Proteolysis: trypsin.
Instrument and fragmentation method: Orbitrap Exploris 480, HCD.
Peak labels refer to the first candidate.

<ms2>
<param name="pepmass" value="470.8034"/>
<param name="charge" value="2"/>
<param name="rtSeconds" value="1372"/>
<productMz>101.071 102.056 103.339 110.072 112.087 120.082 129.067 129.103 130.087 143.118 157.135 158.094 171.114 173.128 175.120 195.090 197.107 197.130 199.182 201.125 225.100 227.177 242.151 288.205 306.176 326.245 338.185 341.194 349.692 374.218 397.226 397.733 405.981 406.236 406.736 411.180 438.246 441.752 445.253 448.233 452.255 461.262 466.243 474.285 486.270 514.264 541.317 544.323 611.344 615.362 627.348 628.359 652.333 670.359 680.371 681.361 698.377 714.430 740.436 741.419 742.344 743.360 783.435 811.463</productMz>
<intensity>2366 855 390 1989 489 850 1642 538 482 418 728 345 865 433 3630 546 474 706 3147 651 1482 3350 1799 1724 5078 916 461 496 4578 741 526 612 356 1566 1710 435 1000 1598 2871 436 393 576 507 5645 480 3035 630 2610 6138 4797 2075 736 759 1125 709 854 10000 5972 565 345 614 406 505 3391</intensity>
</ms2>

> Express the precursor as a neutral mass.
939.592 Da, calculated as (m/z − 1.00728) × 2.

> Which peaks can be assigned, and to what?
175.120 y1 +R; 374.218 y4 +AAG; 445.253 y5 +A; 544.323 y6 +V; 615.362 y7 +A; 714.430 y8 +V; 227.177 b2 +LL; 326.245 b3 +V; 158.094 y1-NH3; 199.182 a2; 112.087 imm. R-NH3

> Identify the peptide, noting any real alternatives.
LLVAVAAAGR
Conf.: 99%
Probably mixed in: GALSHWIR (2+), giving 129.067 b2; 242.151 b3; 288.205 y2; 466.243 b5; 474.285 y3; 611.344 y4; 698.377 y5; 811.463 y6